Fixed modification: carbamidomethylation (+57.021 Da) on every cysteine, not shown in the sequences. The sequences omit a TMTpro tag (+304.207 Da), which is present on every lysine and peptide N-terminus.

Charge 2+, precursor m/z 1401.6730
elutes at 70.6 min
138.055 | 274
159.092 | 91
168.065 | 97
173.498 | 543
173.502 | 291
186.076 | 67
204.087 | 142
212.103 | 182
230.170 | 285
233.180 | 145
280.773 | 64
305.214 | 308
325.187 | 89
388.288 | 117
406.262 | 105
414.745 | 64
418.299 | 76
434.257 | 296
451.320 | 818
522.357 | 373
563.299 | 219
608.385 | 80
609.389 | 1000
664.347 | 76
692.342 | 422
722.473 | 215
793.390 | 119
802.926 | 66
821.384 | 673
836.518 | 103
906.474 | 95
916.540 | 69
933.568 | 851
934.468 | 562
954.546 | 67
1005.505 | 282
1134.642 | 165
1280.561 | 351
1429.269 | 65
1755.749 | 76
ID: EEEELACDWSDSNPNISAK, confident
Modifications: only the fixed ones | Molecular formula: C106[13C]14H186N26[15N]4O44S | Precursor mass error: +0.1 ppm | Matched intensity: 75% | Cleavages seen: 14 of 18 | Protein match: Microtubule-actin cross-linking factor 1 (Macf1, D3ZHV2) | Residues: 700-718 | Measured neutral mass: 2801.331 Da | Order taken from the database: C7-D8, W9-D11, S12-N13
Annotation: y1 451.32, y2 522.36, y3 609.39, y4 722.47, y5 836.52, y6 933.57, y8 1134.64, b1 434.26, b2 563.30, b3 692.34, b4 821.38, b5 934.47, b6 1005.51, b8 1280.56, y6-NH3 916.54, a1 406.26, a3 664.35, a4 793.39, a5 906.47, internal-NP 212.10, internal-PNI 325.19, imm(W) 159.09, intact tag 305.21

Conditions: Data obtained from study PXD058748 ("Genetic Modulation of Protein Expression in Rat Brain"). This sample is of Rattus norvegicus origin. Sample details: material: whole brain. Proteins were digested with trypsin. Spectra were recorded on Orbitrap Fusion using HCD fragmentation.